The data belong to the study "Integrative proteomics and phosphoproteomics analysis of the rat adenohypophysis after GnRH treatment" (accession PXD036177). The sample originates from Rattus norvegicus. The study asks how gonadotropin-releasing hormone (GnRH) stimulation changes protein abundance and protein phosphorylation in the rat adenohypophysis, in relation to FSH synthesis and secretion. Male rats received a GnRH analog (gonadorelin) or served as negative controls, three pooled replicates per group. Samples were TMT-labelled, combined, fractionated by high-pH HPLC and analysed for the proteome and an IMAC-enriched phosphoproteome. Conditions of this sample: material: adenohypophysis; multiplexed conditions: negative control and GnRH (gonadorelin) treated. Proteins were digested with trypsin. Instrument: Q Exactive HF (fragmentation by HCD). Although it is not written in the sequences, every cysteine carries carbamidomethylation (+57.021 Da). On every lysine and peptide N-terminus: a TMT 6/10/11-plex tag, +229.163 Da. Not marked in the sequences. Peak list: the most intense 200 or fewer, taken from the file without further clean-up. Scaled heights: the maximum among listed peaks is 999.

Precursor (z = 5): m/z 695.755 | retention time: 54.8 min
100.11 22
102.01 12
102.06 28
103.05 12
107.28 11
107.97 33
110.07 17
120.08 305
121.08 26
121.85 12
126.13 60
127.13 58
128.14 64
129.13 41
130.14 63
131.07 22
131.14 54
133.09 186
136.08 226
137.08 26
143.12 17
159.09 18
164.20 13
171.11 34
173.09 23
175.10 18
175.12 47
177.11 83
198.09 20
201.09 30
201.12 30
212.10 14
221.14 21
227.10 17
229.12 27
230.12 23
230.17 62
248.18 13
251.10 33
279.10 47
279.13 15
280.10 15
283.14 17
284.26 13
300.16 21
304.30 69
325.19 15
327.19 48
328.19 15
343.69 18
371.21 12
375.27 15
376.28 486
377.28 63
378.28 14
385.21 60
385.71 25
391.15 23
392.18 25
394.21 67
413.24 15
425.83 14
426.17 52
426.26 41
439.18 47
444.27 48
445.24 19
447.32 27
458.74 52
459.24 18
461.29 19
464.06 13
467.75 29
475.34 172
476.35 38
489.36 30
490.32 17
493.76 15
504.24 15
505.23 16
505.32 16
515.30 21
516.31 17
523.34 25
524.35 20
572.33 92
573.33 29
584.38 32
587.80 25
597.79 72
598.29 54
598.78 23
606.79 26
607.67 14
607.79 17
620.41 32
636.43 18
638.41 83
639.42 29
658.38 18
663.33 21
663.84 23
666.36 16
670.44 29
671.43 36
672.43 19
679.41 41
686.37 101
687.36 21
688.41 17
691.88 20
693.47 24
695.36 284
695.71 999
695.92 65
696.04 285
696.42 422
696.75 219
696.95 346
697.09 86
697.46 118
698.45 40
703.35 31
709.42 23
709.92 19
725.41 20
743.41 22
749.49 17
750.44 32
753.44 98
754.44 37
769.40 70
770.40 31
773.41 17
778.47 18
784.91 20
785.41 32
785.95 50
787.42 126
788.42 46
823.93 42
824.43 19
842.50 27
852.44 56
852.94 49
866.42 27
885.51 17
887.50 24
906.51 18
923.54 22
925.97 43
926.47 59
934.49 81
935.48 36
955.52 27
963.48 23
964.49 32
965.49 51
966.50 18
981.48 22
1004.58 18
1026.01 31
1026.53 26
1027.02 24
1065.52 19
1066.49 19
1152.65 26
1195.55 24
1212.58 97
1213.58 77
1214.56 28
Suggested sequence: DVQNTFYDIVAEFGPMEHTQAVDYVK (confidence 99%)
Calculated monoisotopic mass: 3473.7219 Da
Explained intensity: 40%
Cleavages seen: 16 of 25
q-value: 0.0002
From protein: NADPH--cytochrome P450 reductase (Por, P00388)
Residues the ladder does not order: D1-V2, Y7-D8, I9-V10, A11-E12, P15-H18, T19-Q20, A21-V22
Assigned peaks:
102.06 → immonium E
110.07 → immonium H
120.08 → immonium F
121.08 → immonium F M+1
126.13 → reporter ion
127.13 → reporter ion
128.14 → reporter ion
129.13 → reporter ion
130.14 → reporter ion
131.14 → reporter ion
136.08 → immonium Y
137.08 → immonium Y M+1
143.12 → int(VA-CO)
171.11 → int(VA)
173.09 → int(AE-CO)
201.09 → int(AE)
201.12 → int(DI-CO)
229.12 → int(DI)
230.17 → cleaved tag
251.10 → int(YD-CO)
279.10 → int(YD)
280.10 → int(YD) M+1
300.16 → int(VAE)
328.19 → int(DIV)
376.28 → y1+
377.28 → y1+ M+1
378.28 → y1+ M+2
392.18 → int(YDI)
413.24 → int(IVAE)
426.17 → int(FYD)
444.27 → b2+
475.34 → y2+
476.35 → y2+ M+1
572.33 → b3+
573.33 → b3+ M+1
638.41 → y3+
639.42 → y3+ M+1
686.37 → b4+
753.44 → y4+
754.44 → y4+ M+1
769.40 → b5-H2O+
770.40 → b5-H2O+ M+1
787.42 → b5+
788.42 → b5+ M+1
823.93 → y12++
824.43 → y12++ M+1
852.44 → y13++
852.94 → y13++ M+1
906.51 → y6-NH3+
923.54 → y6+
925.97 → y14++
926.47 → y14++ M+1
934.49 → b6+
935.48 → b6+ M+1
981.48 → y15-H2O++
1026.01 → y16++
1152.65 → y8+
1195.55 → b8-NH3+
1212.58 → b8+
1213.58 → b8+ M+1